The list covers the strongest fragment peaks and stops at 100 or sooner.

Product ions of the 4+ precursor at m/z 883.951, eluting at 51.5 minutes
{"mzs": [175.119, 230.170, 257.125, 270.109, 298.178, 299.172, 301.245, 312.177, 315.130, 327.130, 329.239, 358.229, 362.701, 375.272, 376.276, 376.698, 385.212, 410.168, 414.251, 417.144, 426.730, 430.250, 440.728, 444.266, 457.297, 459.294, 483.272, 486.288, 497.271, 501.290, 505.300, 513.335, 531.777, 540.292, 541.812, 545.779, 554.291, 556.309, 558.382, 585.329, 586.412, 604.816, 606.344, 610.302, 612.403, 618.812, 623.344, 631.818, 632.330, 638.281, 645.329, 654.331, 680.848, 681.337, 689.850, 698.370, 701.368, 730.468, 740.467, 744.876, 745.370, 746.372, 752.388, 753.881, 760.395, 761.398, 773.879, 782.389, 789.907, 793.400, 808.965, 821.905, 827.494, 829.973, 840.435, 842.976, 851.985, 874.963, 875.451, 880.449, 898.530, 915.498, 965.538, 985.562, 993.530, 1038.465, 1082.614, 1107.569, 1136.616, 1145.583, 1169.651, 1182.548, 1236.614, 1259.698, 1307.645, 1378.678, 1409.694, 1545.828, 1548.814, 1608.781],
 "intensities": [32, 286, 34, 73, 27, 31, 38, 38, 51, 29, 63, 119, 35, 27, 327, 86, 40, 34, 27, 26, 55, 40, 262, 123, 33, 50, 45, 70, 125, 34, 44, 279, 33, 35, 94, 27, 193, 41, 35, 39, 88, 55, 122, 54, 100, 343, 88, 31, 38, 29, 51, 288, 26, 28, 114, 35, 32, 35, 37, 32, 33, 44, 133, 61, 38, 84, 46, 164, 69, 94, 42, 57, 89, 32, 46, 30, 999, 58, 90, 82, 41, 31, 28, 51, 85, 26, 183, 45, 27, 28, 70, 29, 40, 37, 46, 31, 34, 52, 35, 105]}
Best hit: (+229.16)-QQHEQLNEAAQGILTGPGDM(+15.99)SPSASQVHK(+229.16)
Reliability: 99%
PTMs: a TMT 6/10/11-plex tag on the N-terminus, oxidation on M20 and a TMT 6/10/11-plex tag on K29
Monoisotopic mass: 3531.7782 Da
Matched intensity: 61%
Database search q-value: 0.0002
Protein: Microtubule-actin cross-linking factor 1, isoforms 1/2/3/4 (Macf1, Q9QXZ0)
Species: Mus musculus
Interpreted peaks: 230.170 tag ion; 257.125 internal AQG; 270.109 internal PGD; 299.172 internal QGI; 312.177 b3^2+; 315.130 internal NEA; 327.130 internal GPGD; 358.229 b1; 376.276 y1; 376.698 b4^2+; 414.251 y5^2+; 417.144 internal PGDM(+15.99); 440.728 b5^2+; 486.288 b2; 497.271 b6^2+; 513.335 y2; 541.812 y8^2+; 545.779 b7-17^2+; 554.291 b7^2+; 585.329 y9^2+; 610.302 b8-17^2+; 612.403 y3; 618.812 b8^2+; 623.344 b3; 645.329 b9-18^2+; 654.331 b9^2+; 680.848 b10-18^2+; 681.337 b10-17^2+; 689.850 b10^2+; 740.467 y4; 744.876 y12^2+; 745.370 b11-17^2+; 752.388 b4; 753.881 b11^2+; 761.398 y13-64^2+; 773.879 b12-17^2+; 782.389 b12^2+; 789.907 y14-64^2+; 793.400 y13^2+; 821.905 y14^2+; 827.494 y5; 880.449 b5; 898.530 y6; 965.538 a6; 985.562 y7; 993.530 b6; 1082.614 y8; 1107.569 b7; 1169.651 y9; 1236.614 b8; 1307.645 b9

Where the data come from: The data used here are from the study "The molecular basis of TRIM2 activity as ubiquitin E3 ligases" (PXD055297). Species listed for the study: Homo sapiens and Mus musculus. Sample conditions: method: TMT isobaric labelling, high pH reversed-phase fractionation, nanoLC-MS/MS DDA; fraction: fraction 10. The digesting enzyme was trypsin. Ion dissociation was performed by HCD.